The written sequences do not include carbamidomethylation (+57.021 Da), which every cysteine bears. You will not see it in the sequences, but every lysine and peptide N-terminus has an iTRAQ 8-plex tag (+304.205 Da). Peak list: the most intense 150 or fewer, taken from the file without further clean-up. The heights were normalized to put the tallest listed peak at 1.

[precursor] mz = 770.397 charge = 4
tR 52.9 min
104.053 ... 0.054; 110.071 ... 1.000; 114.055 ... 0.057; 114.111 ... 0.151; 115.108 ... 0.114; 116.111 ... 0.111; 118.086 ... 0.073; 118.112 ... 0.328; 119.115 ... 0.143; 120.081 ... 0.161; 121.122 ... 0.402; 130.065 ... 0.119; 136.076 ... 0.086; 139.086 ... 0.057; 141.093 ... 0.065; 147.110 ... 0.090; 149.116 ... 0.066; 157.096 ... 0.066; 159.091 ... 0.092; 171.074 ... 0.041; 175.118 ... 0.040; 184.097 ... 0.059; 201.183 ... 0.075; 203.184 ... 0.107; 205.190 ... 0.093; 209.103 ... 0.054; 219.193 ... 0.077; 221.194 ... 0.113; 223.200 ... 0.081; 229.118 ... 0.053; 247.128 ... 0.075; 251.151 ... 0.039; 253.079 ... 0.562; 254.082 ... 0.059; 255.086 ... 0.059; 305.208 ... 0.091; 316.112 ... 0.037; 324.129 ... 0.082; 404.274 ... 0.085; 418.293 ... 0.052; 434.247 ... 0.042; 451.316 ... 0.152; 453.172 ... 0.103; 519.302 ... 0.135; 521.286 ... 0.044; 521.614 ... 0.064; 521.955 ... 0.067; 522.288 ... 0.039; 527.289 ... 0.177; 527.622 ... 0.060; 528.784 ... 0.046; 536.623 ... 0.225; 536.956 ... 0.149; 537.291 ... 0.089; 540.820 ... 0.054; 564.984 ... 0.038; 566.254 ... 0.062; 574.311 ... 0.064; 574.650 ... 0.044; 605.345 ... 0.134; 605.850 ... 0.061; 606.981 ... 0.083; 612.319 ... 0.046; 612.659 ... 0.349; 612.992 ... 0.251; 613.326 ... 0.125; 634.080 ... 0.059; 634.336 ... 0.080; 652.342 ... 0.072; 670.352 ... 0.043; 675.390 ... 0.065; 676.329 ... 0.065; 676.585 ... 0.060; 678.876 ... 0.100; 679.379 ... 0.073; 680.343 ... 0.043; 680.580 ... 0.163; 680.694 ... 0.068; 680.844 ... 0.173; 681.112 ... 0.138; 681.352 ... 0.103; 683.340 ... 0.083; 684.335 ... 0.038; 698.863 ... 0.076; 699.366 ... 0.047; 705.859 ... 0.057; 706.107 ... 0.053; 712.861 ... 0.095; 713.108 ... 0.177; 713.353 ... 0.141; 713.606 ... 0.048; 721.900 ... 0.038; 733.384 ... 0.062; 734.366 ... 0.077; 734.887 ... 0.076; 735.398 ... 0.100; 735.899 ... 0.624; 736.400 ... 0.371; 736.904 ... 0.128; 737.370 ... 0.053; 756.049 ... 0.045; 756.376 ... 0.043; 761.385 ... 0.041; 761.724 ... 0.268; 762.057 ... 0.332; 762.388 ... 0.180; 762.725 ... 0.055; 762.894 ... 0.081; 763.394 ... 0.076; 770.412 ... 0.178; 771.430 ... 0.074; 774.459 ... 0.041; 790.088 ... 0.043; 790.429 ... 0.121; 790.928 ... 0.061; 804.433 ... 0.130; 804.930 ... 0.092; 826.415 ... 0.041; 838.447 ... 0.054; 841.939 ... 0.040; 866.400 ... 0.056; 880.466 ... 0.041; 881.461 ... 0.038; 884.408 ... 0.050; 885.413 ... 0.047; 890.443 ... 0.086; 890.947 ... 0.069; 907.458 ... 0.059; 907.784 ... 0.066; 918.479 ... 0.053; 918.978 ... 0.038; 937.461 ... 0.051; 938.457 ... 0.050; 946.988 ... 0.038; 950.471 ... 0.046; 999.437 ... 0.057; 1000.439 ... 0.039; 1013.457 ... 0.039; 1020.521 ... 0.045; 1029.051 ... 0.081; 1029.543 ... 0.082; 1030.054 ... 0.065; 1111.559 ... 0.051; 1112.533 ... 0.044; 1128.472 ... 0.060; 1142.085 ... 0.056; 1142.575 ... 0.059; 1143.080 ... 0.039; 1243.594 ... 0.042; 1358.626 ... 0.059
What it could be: {"VDKEEFNHLDFGWGIHADELV": "99%"}
Molecular formula: C127[13C]14H208N34[15N]2O41 | Share of listed intensity explained: 48% | Backbone bonds with an ion: 12 of 20 | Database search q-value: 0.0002 | Precursor neutral mass: 3077.559 Da | Peptide ends: one end was not made by the enzyme | Residues whose order the peaks leave open: K3-E4, F11-G12, W13-G14, H16-V21
Peaks accounted for: 683.34 = y6 | 1243.59 = y11 | 1358.63 = y12 | 404.27 = b1 | 519.30 = b2 | 540.82 = b4++ | 605.35 = b5++ | 678.88 = b6++ | 735.90 = b7++ | 804.43 = b8++ | 536.62 = b8+++ | 574.31 = b9+++ | 918.48 = b10++ | 612.66 = b10+++ | 1020.52 = b12++ | 680.69 = b12+++ | 1142.09 = b14++ | 761.72 = b14+++ | 316.11 = int ADE | 324.13 = int HAD | 453.17 = int HADE | 110.07 = imm(H) | 159.09 = imm(W) | 305.21 = tag ion | 114.11 = reporter | 115.11 = reporter | 116.11 = reporter | 118.11 = reporter | 119.12 = reporter | 121.12 = reporter | 536.96 = b8+++ isotope | 537.29 = b8+++ 2nd isotope | 574.65 = b9+++ isotope | 605.85 = b5++ isotope | 612.99 = b10+++ isotope | 613.33 = b10+++ 2nd isotope | 679.38 = b6++ isotope | 736.40 = b7++ isotope | 736.90 = b7++ 2nd isotope | 762.06 = b14+++ isotope | 762.39 = b14+++ 2nd isotope | 762.73 = b14+++ 3rd isotope | 804.93 = b8++ isotope | 918.98 = b10++ isotope

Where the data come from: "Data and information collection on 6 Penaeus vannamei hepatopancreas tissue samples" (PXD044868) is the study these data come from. Taxonomy: Penaeus vannamei. Sample details: material: hepatopancreas; treatment: white spot syndrome virus infection; time: 12 h post infection. Protease for the digest: trypsin. Instrument of acquisition: Q Exactive HF.